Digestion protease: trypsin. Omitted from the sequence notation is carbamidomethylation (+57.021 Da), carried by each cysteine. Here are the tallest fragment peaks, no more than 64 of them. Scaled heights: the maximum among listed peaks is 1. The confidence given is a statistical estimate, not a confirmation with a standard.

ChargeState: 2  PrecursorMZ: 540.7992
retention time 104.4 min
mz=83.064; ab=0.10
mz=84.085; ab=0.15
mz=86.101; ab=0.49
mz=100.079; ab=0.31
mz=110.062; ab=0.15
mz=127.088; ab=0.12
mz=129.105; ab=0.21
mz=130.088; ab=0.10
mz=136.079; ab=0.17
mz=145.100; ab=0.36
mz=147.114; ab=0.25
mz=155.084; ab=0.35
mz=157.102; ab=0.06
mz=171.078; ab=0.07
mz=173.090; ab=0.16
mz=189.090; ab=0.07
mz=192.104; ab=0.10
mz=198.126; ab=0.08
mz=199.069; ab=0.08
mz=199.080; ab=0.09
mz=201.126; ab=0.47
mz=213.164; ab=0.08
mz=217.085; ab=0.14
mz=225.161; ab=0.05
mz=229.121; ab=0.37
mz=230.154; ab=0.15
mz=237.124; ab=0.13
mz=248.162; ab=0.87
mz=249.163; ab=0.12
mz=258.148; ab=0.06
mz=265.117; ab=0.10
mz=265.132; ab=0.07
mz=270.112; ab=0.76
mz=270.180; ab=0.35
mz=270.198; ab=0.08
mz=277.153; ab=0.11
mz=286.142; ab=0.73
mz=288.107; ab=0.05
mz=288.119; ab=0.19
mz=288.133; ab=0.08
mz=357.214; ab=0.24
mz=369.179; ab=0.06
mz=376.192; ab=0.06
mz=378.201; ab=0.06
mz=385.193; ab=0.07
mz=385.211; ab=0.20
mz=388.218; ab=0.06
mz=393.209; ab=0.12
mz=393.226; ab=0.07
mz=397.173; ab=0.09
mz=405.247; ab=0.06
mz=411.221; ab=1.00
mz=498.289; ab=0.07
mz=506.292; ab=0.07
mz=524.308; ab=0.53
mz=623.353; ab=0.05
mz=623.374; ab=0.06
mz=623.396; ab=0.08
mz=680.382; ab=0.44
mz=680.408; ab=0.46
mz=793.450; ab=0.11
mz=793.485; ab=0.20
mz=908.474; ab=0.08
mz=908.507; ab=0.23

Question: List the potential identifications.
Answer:
* ATDLGVIYTK	99%

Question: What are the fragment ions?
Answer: y1-NH3 = 130.088, a2 = 145.100, y1 = 147.114, b2-H2O = 155.084, b2 = 173.090, y2-H2O = 230.154, YT-CO internal = 237.124, y2 = 248.162, YT internal = 265.117, b3-H2O = 270.112, LGV internal = 270.180, IY internal = 277.153, DLG internal = 286.142, b3 = 288.119, IYT internal = 378.201, DLGV internal = 385.211, y3-H2O = 393.209, y3 = 411.221, y4-H2O = 506.292, y4 = 524.308, y5 = 623.374, y6 = 680.408, y7 = 793.485, y8 = 908.507

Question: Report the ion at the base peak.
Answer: The peak at m/z 411.221 is y3: the last 3 residues (YTK), charge 1+.

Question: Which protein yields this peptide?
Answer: D-3-phosphoglycerate dehydrogenase (C2R92_00755, A0A1V3B6D7, Helicobacter pylori), residues 180 to 189 (other genes whose proteins hold it: 28).